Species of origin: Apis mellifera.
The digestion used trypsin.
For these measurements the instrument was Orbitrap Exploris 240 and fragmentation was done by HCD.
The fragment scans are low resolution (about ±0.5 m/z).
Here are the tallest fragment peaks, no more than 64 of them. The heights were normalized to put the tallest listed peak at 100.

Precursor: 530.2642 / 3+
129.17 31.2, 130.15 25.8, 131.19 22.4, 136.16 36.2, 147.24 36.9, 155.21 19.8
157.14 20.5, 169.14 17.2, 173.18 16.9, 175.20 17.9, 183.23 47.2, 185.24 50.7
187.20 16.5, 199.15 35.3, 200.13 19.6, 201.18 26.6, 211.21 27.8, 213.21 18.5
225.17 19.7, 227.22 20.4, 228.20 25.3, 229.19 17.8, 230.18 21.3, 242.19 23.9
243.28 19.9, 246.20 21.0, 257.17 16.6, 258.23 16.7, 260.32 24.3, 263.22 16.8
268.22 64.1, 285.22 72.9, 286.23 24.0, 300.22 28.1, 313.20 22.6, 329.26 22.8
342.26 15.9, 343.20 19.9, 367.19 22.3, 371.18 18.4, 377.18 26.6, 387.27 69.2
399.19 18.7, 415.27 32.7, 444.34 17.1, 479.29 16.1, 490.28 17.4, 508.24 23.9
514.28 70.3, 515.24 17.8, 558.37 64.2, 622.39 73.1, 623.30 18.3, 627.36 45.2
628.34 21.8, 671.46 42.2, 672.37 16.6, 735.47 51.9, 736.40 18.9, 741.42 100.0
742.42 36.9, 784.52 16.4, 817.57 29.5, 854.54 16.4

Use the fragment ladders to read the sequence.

Charge 3+ and m/z 530.2642 put the neutral mass of the precursor at 1587.771 Da.

Start at 19.018 (water plus a proton) and follow the y series from the C-terminus:
y1 147.24: +128.22 = K/Q
y2 246.20: +98.96 = V
y4 508.24: +262.04 = a gap, perhaps D + F, or D + M(+15.99), or M + M, or V + Y
y5 622.39: +114.15 = N
y6 735.47: +113.08 = L/I
Beyond the last y ion, up to the whole peptide (MH+): 853.31 = a stretch that the mass alone does not identify

b ladder, starting at 1.007 for a proton, read from the N-terminus:
b2 285.22: +284.21 = a gap, perhaps F + H, or H + M(+15.99), or K/Q + R
b3 342.26: +57.04 = G
b4 399.19: +56.93 = G
b5 514.28: +115.09 = D
b6 627.36: +113.08 = L/I
b7 741.42: +114.06 = N
b8 854.54: +113.12 = L/I

Combined: [284.21]GGDLNLLN[262.04]V(K/Q). These steps give only the mass of each gap. Leu and Ile weigh the same, so both are written L.

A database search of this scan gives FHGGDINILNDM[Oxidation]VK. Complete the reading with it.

284.21 Da is FH, whose residues add up to 284.127.
262.04 Da is DM[Oxidation], whose residues add up to 262.062.
Peptide mass: 1587.772 Da (calculated).

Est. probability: 99%
Ion assignments:
129.17	y1-H2O
147.24	y1
228.20	y2-H2O
246.20	y2
257.17	a2
285.22	b2
342.26	b3
371.18	b7^2 or a4
399.19	b4
490.28	y4-H2O
508.24	y4
514.28	b5
515.24	b5 isotope
622.39	y5
623.30	y5 isotope
627.36	b6
628.34	b6 isotope
735.47	y6
736.40	y6 isotope
741.42	b7
742.42	b7 isotope
854.54	b8